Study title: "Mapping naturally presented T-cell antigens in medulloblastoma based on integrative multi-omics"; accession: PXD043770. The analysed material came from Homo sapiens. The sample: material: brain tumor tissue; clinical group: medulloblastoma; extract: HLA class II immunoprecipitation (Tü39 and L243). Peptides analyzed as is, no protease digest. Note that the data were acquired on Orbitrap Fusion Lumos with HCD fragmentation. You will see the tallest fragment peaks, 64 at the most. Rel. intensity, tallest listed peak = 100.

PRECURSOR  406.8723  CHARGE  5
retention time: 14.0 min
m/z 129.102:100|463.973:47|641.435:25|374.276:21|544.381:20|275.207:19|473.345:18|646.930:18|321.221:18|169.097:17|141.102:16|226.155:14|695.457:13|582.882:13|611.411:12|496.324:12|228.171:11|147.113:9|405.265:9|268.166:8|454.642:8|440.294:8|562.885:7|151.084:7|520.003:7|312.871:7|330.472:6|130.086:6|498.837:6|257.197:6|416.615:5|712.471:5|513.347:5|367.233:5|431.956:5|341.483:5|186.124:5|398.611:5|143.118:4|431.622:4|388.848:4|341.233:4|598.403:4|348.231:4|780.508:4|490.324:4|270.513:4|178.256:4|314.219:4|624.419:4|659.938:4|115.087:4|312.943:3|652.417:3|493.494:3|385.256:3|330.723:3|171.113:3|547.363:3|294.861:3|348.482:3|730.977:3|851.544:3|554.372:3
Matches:
* PKGKKAKGKKVAPAPAVVKK (99%)
Calculated monoisotopic mass: 2029.3252 Da
Intensity explained: 77%
Bond coverage: 10 of 19
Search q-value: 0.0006
Protein match: Large ribosomal subunit protein eL8 (RPL7A, P62424)
Residues: 2-21
Species: Homo sapiens
Order not fixed by the main ion series: P1-K2, G3-K7, G8-A12
Labelled peaks: 147.11 -> y1 | 275.21 -> y2 | 374.28 -> y3 | 473.35 -> y4 | 544.38 -> y5 | 641.44 -> y6 | 321.22 -> y6(2+) | 712.47 -> y7 | 405.27 -> y8(2+) | 270.51 -> y8(3+) | 646.93 -> y13(2+) | 431.62 -> y13(3+) | 226.16 -> b2 | 611.41 -> b12(2+) | 659.94 -> b13(2+) | 440.29 -> b13(3+) | 695.46 -> b14(2+) | 463.97 -> b14(3+) | 496.32 -> b15(3+) | 520.00 -> b16(3+) | 129.10 -> y1-H2O | 130.09 -> y1-NH3 | 257.20 -> y2-H2O | 141.10 -> int(AP-CO) | 143.12 -> int(VA-CO) | 169.10 -> int(AP) | 171.11 -> int(VA) | 186.12 -> int(KG) | 228.17 -> int(KV) | 268.17 -> int(VAP) | 314.22 -> int(KGK) | 367.23 -> int(PAVV) | 385.26 -> int(GKKA) | 431.96 -> y13(3+) isotope